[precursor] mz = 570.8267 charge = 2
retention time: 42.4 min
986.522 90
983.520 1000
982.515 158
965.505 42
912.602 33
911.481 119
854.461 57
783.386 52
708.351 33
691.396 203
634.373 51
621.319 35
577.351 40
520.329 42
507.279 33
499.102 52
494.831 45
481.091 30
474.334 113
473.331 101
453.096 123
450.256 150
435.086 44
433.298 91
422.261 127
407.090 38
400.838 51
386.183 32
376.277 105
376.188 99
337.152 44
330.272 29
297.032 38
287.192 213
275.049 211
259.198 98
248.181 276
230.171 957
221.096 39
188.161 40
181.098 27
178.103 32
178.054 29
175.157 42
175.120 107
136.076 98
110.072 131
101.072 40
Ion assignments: 376.277 is y1 +K[TMT6plex] | 433.298 is y2 +G | 634.373 is y5 +SGG | 691.396 is y6 +G | 854.461 is y7 +Y | 287.192 is b1 +[TMT6plex]-G | 450.256 is b2 +Y | 507.279 is b3 +G | 708.351 is b6 +SGG | 259.198 is a1 | 422.261 is a2 | 136.076 is imm Y | 230.171 is cleaved tag
Candidate sequences: {"[TMT6plex]-GYGSGGGK[TMT6plex]": "98%"}
Mass error: +4.2 ppm; Share of listed intensity explained: 39%; Source protein: Keratin, type II cytoskeletal 2 epidermal (KRT2, P35908); Measured neutral mass: 1139.639 Da; Peptide ends: one end was not made by the enzyme

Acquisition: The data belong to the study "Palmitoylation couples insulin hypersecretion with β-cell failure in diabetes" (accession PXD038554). Source species: Mus musculus. Recorded for this sample: material: pancreatic islets; extract: acyl-RAC palmitoylated protein enrichment. Proteins were proteolysed with trypsin. Recorded on Q Exactive HF.